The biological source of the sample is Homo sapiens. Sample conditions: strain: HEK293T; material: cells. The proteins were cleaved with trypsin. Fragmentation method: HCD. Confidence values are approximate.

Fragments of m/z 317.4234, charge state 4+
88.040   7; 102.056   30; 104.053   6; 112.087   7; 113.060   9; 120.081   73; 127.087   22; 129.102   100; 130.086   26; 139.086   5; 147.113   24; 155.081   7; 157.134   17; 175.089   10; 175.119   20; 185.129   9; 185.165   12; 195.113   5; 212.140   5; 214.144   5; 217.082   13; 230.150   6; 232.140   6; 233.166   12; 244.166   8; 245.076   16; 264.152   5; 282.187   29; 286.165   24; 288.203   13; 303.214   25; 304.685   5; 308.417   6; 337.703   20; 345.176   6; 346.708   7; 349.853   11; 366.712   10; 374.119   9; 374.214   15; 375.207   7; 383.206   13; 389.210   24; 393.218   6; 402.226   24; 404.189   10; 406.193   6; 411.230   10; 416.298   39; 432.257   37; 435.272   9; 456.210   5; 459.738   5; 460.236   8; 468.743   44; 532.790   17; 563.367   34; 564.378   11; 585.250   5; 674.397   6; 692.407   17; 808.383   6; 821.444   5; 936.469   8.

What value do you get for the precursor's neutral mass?
(m/z − 1.00728) × 4 = 1265.664 Da.

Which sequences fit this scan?
TTKDEEFIRK, 99%

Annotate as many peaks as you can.
129.102  y1-H2O
120.081  Imm-F
468.743  y7 2+
416.298  y3
563.367  y4
102.056  Imm-E
282.187  y4 2+
130.086  y1-NH3
303.214  y2
147.113  y1
402.226  y6-H2O 2+
389.210  y9 3+
337.703  y5-H2O 2+
692.407  y5
532.790  y8 2+
245.076  internal DE
217.082  internal DE-CO
411.230  y6 2+
374.119  internal DEE
112.087  Imm-R-NH3
346.708  y5 2+
88.040  Imm-D
345.176  internal TKD
230.150  internal TK
674.397  y5-H2O
212.140  internal TK-H2O
459.738  y7-H2O 2+
821.444  y6

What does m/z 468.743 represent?
m/z 468.743 represents y7 2+, namely the last 7 residues (DEEFIRK), charge 2+.

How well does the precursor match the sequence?
A theoretical m/z of 317.4227 puts the error at +2.3 ppm.